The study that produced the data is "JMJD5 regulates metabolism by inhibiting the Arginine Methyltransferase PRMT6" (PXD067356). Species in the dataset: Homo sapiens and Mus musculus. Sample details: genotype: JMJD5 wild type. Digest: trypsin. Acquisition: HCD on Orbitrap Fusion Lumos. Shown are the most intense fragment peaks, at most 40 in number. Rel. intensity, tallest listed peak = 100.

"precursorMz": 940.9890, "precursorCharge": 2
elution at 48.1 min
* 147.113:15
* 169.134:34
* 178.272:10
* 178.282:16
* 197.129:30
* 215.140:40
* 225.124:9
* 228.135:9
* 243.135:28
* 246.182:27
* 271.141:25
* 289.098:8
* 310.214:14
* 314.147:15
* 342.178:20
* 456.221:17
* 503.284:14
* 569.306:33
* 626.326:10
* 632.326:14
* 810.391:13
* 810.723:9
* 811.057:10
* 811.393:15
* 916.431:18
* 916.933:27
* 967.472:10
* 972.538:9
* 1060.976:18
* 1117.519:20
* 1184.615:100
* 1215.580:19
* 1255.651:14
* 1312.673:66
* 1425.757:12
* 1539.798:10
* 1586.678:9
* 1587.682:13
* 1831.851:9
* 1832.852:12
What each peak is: y1 +K (147.11); y5 (503.28); y6 +E (632.33); y9 +INI (972.54); y11 +PD (1184.62); y12 +A (1255.65); y13 +G (1312.67); y14 +L (1425.76); y15 +N (1539.80); b2 +(carb)-VQ (271.14); b3 +A (342.18); b4 +N (456.22); b5 +L (569.31); b6 +G (626.33); internal-IE-CO (215.14); internal-IE-H2O (225.12); internal-NL (228.14); internal-IE (243.14); internal-QAN (314.15)
Leading candidate: (carb)-VQANLGAPDINIEGLDAK, good, 85% or none of these, speculative, 15%
Modifications: carbamylation on the N-terminus; Theoretical neutral mass: 1879.9640 Da; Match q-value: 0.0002; Protein's organism: Homo sapiens; Observed mass: 1879.963 Da; Order not shown by the fragments: V1-Q2, P8-D9, I10-I12, G14-A17